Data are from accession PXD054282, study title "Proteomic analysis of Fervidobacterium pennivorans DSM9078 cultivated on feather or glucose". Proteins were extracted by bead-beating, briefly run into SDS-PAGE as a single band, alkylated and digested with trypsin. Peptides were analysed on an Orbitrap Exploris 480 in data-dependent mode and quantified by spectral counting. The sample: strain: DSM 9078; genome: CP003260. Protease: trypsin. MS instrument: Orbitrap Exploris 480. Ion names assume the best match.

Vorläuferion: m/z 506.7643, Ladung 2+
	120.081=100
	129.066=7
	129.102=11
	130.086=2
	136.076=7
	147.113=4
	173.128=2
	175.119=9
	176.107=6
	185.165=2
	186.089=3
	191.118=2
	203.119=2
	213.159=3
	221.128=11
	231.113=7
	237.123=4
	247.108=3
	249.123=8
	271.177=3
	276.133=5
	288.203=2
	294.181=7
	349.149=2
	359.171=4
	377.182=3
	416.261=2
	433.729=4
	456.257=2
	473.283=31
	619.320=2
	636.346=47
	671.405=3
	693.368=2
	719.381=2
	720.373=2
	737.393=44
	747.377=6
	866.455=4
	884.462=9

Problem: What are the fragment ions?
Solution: 175.119 (y1 +R), 288.203 (y2 +L), 416.261 (y3 +Q), 473.283 (y4 +G), 636.346 (y5 +Y), 737.393 (y6 +T), 884.462 (y7 +F), 129.066 (b2 +GA), 276.133 (b3 +F), 377.182 (b4 +T), 271.177 (y2-NH3), 456.257 (y4-NH3), 619.320 (y5-NH3), 719.381 (y6-H2O), 720.373 (y6-NH3), 866.455 (y7-H2O), 433.729 (y7-H2O++), 359.171 (b4-H2O), 186.089 (GQ internal), 221.128 (FT-CO internal), 231.113 (FT-H2O internal), 249.123 (FT internal), 349.149 (YGQ internal), 120.081 (F immonium), 136.076 (Y immonium)

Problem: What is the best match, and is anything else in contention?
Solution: GAFTYGQLR, probability 99%